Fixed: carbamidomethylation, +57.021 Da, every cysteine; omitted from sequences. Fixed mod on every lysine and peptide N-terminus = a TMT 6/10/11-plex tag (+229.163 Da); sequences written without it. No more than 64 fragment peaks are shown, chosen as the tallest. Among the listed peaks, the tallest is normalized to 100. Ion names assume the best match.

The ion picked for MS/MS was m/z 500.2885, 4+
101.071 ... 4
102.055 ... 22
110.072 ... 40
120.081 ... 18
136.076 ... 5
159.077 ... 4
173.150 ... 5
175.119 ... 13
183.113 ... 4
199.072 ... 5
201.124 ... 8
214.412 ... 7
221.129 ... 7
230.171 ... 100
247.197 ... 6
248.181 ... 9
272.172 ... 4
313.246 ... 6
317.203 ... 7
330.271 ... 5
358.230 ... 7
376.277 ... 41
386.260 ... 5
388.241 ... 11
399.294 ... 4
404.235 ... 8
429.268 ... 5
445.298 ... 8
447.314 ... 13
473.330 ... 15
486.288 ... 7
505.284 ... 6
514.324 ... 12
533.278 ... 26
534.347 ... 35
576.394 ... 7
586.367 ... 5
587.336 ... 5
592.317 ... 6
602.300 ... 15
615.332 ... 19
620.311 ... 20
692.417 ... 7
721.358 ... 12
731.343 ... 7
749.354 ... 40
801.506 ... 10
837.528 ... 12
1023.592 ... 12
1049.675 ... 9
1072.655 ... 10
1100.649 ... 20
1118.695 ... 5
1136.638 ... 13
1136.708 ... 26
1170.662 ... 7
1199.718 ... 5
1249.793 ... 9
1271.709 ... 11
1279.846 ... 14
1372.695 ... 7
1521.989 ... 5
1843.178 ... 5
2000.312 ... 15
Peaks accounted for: {"y1": 376.277, "y2": 447.314, "y3": 534.347, "y5": 692.417, "y6": 1049.675, "y7": 1136.708, "y8": 1249.793, "b1": 317.203, "b2": 404.235, "b3": 533.278, "b4": 620.311, "b5": 749.354, "y7-H2O": 1118.695, "b4-H2O": 602.300, "b5-H2O": 731.343, "a3": 505.284, "a4": 592.317, "a5": 721.358, "Imm-E": 102.055, "whole tag": 230.171}
Leading candidate: SSESELSKSASAK
Match confidence: 0.99
Alternative assignments: nothing close
Chemical formula: C76[13C]12H151N18[15N]3O30 | Monoisotopic mass: 1997.1249 Da | Precursor error: -0.0 ppm | Backbone bonds with an ion: 11 of 12 | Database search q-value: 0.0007 | Protein: Centrosomal protein of 170 kDa (CEP170, Q5SW79) | Location: 125-137 | Taxon: Homo sapiens | Observed mass: 1997.125 Da

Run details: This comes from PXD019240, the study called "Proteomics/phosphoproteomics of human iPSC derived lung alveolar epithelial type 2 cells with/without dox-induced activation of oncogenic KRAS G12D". In terms of species, the sample is from Homo sapiens. Experimental condition: strain: iPSC line with NKX2-1 GFP and SFTPC tdTomato reporters; material: iPSC-derived alveolar epithelial type 2 cells; genotype: doxycycline-inducible KRAS G12D in AAVS1; extract: whole proteome; tmt mix: doxycycline vs vehicle. Enzyme used for proteolysis: trypsin. Note that the instrument was Q Exactive HF-X. Fragment m/z values are singly charged equivalents where a charge could be assigned, and as recorded otherwise.